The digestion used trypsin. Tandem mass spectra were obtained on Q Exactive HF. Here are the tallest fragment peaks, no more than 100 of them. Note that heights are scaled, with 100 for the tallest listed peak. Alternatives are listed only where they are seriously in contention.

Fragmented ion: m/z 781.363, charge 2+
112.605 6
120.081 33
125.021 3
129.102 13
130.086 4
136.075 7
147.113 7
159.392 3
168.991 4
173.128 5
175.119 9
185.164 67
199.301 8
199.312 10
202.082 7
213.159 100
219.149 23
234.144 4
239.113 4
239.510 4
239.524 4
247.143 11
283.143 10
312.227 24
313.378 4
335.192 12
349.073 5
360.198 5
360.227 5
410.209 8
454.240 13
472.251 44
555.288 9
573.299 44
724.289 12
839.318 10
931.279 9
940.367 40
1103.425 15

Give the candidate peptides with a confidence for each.
VLVFYTDC[Trioxidation]THTSK, probability 90%

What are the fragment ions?
F immonium = 120.081, y1-H2O = 129.102, y1-NH3 = 130.086, Y immonium = 136.075, y1 = 147.113, a2 = 185.164, b2 = 213.159, int. VF-CO = 219.149, y2 = 234.144, int. TH = 239.113, int. VF = 247.143, b3 = 312.227, y3 = 335.192, int. LVF = 360.227, int. VFY = 410.209, y4-H2O = 454.240, y4 = 472.251, y5-H2O = 555.288, y5 = 573.299, y6 = 724.289, y7 = 839.318, y8 = 940.367, y9 = 1103.425

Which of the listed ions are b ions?
b2 and b3.

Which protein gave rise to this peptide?
Putative merlin/moesin/ezrin/radixin (G4VND1), residues 265 to 277.

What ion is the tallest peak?
Ion: b2. m/z: 213.159. Corresponds to the first 2 residues (VL), charge 1+.

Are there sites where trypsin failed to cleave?
Missed sites: 0.